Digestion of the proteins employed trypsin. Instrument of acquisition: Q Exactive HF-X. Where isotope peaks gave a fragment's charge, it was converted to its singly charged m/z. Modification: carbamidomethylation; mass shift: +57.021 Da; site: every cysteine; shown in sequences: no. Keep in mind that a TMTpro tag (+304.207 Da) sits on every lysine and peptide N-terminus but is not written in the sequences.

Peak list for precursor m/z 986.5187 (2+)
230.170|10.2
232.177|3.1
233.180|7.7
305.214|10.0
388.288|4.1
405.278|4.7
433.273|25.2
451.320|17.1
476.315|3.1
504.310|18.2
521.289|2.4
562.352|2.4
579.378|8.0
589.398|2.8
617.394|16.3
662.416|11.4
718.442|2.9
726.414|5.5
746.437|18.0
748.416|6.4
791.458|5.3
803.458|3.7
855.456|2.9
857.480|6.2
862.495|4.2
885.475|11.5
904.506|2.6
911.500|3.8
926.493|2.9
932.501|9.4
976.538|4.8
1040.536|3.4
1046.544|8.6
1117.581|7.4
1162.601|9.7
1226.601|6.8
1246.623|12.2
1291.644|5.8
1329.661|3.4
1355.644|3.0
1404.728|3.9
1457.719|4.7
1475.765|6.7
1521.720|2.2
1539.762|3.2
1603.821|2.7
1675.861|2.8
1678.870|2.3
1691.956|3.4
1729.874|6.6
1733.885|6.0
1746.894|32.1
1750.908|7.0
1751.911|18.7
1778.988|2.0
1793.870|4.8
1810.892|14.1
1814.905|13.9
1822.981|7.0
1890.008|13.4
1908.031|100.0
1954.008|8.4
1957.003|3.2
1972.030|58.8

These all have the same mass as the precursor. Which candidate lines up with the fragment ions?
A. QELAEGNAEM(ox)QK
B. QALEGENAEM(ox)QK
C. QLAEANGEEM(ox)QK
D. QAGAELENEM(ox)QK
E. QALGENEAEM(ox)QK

B
Matches (b and y ions) = 15 for A, 19 for B, 13 for C, 10 for D and 15 for E.

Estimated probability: 99%
Peak labels: 305.214 (cleaved tag) | 405.278 (a1) | 433.273 (b1) | 451.320 (y1) | 476.315 (a2) | 504.310 (b2) | 562.352 (y2-NH3) | 579.378 (y2) | 589.398 (a3) | 617.394 (b3) | 662.416 (y3-CH4SO) | 718.442 (a4) | 726.414 (y3) | 746.437 (b4) | 791.458 (y4-CH4SO) | 803.458 (b5) | 855.456 (y4) | 862.495 (y5-CH4SO) | 904.506 (a6) | 926.493 (y5) | 932.501 (b6) | 976.538 (y6-CH4SO) | 1040.536 (y6) | 1046.544 (b7) | 1117.581 (b8) | 1162.601 (y8-CH4SO) | 1226.601 (y8) | 1246.623 (b9) | 1291.644 (y9-CH4SO) | 1329.661 (b10-CH4SO) | 1355.644 (y9) | 1404.728 (y10-CH4SO) | 1457.719 (b11-CH4SO) | 1475.765 (y11-CH4SO) | 1521.720 (b11) | 1539.762 (y11) | 1972.030 (p)